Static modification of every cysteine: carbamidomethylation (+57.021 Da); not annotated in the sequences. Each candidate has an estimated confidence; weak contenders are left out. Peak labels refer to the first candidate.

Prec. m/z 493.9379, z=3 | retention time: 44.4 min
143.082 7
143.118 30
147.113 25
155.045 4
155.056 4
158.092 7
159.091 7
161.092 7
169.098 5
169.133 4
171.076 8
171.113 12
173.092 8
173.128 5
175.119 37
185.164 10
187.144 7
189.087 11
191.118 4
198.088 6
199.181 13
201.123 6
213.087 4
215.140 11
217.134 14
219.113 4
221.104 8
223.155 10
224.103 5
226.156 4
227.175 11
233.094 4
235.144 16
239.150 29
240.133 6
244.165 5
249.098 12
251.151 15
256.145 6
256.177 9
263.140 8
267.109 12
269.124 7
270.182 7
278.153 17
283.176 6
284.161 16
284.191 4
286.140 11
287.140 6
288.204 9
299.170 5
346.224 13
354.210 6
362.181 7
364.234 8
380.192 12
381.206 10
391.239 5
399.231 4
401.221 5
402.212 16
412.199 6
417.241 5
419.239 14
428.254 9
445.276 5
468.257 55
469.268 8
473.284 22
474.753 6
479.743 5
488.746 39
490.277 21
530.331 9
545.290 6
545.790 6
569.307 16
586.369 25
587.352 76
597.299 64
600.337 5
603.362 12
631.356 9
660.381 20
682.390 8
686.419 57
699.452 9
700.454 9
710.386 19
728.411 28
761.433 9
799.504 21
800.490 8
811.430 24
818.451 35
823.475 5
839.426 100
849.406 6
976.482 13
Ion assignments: 147.113 = y1; 278.153 = y2; 391.239 = y3; 256.177 = b2; 468.257 = b4; 597.299 = b5; 710.386 = b6; 839.426 = b7; 976.482 = b8; 488.746 = b8++; 545.290 = b9++; 239.150 = b2-NH3; 479.743 = b8-H2O++; 569.307 = a5; 682.390 = a6; 811.430 = a7; 362.181 = int IEH-H2O; 364.234 = int HLI; 380.192 = int IEH; 545.790 = b9++ iso1
Proposed peptide: VRPDEIEHLIMK
Posterior probability: 99%
Alternatives: none in contention
Modified residues: none
Theoretical neutral mass: 1478.7915 Da
Share of listed intensity explained: 34%
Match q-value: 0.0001
Organism: Madurella mycetomatis
Observed mass: 1478.792 Da
Stretches of unproven order: V1-R2, P3-D4

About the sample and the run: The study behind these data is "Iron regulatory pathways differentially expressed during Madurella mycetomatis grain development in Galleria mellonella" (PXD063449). Species sampled: Madurella mycetomatis. Experimental condition: strain: MM55; material: mycelia; treatment: iron limitation; time: 7 days; medium: iron-deplete yeast nitrogen base with glucose and glutamine, pH 6.5; extract: SDS lysate, FASP tryptic digest. Proteins were proteolysed with trypsin. Setup: Q Exactive, HCD.